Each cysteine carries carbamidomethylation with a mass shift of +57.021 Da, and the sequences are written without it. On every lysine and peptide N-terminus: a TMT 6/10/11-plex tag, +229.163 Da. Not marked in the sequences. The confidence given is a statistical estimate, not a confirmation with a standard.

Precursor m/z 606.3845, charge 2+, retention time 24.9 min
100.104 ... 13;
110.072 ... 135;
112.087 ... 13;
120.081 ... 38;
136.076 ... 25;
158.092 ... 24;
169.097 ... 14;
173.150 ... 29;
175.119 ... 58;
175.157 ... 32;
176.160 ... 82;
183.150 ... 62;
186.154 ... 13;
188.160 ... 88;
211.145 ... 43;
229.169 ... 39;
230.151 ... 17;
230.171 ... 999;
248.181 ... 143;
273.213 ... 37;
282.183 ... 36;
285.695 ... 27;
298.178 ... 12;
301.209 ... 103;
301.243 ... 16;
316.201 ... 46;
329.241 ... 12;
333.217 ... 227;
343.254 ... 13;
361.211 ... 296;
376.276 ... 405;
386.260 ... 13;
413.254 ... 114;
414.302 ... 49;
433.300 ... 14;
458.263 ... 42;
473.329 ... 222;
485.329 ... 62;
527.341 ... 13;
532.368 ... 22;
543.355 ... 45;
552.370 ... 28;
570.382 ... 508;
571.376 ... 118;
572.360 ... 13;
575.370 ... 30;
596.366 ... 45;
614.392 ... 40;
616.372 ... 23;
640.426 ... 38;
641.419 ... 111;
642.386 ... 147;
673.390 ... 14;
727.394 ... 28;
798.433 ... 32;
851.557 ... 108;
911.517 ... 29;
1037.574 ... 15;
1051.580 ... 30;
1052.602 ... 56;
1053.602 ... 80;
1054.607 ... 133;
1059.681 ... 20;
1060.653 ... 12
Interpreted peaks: 230.171 tag ion, 282.183 internal-PLA, 333.217 a1, 361.211 b1, 376.276 y1, 458.263 b2, 473.329 y2, 543.355 a3, 552.370 y3-H2O, 570.382 y3, 614.392 a4, 641.419 y4, 642.386 b4, 851.557 y6
Peptide: MPLAPPK, 0.98
Modifications: only the fixed ones
Precursor mass error: +2.6 ppm
Bonds covered: 6 of 6
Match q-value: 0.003
Neutral mass: 1210.754 Da
Residues whose order the peaks leave open: none

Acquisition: In terms of species, the sample is from Homo sapiens. The sample: run type: fraction series; material: synovial tissue; mixed groups: rheumatoid arthritis pools and osteoarthritis pools; extract: high pH reversed-phase peptide fraction. Cleaved with trypsin. The mass spectrometer used was Q Exactive, with HCD as the fragmentation method.